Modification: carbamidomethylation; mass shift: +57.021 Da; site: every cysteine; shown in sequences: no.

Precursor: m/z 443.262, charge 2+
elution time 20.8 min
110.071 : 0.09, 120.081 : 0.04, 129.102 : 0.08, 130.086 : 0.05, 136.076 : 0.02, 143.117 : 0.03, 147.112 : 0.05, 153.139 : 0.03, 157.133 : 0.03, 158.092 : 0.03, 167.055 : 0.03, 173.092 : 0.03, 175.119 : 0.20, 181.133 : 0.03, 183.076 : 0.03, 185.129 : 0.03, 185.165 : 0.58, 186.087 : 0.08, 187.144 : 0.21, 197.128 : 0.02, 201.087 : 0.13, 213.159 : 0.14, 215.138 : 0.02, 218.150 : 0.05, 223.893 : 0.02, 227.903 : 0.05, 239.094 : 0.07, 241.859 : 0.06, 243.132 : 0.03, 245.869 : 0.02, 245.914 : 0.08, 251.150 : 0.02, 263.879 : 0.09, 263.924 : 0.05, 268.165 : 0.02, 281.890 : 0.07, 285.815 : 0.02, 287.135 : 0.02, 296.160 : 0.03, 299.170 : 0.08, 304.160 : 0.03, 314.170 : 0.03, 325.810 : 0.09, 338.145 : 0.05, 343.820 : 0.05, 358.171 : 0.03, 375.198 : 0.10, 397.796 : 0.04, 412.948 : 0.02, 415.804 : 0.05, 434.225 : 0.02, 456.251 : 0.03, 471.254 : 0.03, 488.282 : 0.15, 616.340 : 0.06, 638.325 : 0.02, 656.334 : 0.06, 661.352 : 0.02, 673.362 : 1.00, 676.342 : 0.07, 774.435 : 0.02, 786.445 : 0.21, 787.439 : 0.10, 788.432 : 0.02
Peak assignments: y1 = 175.119 | y2 = 304.160 | y3 = 375.198 | y4 = 488.282 | y5 = 616.340 | y6 = 673.362 | y7 = 786.445 | b2 = 213.159 | y1-NH3 = 158.092 | y2-NH3 = 287.135 | y3-NH3 = 358.171 | y4-NH3 = 471.254 | y6-NH3 = 656.334 | a2 = 185.165 | internal LA-CO = 157.133 | internal AE-CO = 173.092 | internal AE-H2O = 183.076 | internal LA = 185.129 | internal GQ = 186.087 | internal AE = 201.087 | internal LAE-H2O = 296.160 | internal LGQ = 299.170 | internal LAE = 314.170
Sequences that fit:
1. VLGQLAER	0.99
Monoisotopic mass: 884.5080 Da | Share of listed intensity explained: 62% | Cleavages seen: 7 of 7 | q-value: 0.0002

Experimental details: Peptides were generated by digestion with trypsin. Spectra were recorded on Q Exactive using HCD fragmentation.